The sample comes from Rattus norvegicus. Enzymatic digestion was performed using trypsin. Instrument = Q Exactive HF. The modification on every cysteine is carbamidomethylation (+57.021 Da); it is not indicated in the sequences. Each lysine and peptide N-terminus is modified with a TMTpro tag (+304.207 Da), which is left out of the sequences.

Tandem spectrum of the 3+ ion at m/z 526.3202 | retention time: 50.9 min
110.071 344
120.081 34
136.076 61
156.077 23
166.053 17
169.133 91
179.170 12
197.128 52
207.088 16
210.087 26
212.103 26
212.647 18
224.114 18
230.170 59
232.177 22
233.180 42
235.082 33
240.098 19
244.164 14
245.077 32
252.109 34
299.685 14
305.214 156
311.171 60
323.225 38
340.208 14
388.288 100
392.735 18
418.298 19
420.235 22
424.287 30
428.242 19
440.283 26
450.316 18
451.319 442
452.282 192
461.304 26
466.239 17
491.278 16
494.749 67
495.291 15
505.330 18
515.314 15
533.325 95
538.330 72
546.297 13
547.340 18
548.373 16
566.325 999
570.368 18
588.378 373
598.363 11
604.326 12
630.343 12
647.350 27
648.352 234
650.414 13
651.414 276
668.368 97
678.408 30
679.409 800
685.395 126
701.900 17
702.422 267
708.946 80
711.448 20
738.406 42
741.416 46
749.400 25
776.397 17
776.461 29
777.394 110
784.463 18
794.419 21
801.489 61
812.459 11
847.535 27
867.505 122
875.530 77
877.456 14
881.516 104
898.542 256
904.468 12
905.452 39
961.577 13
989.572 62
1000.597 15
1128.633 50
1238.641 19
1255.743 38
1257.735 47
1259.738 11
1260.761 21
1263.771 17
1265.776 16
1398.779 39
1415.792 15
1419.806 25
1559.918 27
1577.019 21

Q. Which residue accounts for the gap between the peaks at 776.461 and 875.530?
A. They sit 99.069 apart, and that matches valine (V) (residue mass 99.068).

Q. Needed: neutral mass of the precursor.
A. 1575.939 Da, calculated as (m/z − 1.00728) × 3.

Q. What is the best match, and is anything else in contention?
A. {"FNIPVNHK": "very high, 99%"}

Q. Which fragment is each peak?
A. y1+ at 451.319, y2+ at 588.378, y3+ at 702.422, y4+ at 801.489, y5+ at 898.542, b1+ at 452.282, b2+ at 566.325, b3+ at 679.409, b4+ at 776.461, b5+ at 875.530, b6+ at 989.572, y2-H2O+ at 570.368, y3-NH3+ at 685.395, y4-NH3+ at 784.463, y4-NH3++ at 392.735, y5-NH3+ at 881.516, a1+ at 424.287, a2+ at 538.330, a3+ at 651.414, a5+ at 847.535, a6+ at 961.577, int. PV-CO at 169.133, int. PV at 197.128, int. NH-CO at 224.114, int. NH at 252.109, int. PVN at 311.171, imm. H at 110.071, imm. F at 120.081, whole tag at 305.214

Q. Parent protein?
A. Complement factor I (Cfi, Q9WUW3), residues 173 to 180.

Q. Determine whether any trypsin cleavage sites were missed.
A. It has none.

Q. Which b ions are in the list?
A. b1, b2, b3, b4, b5 and b6.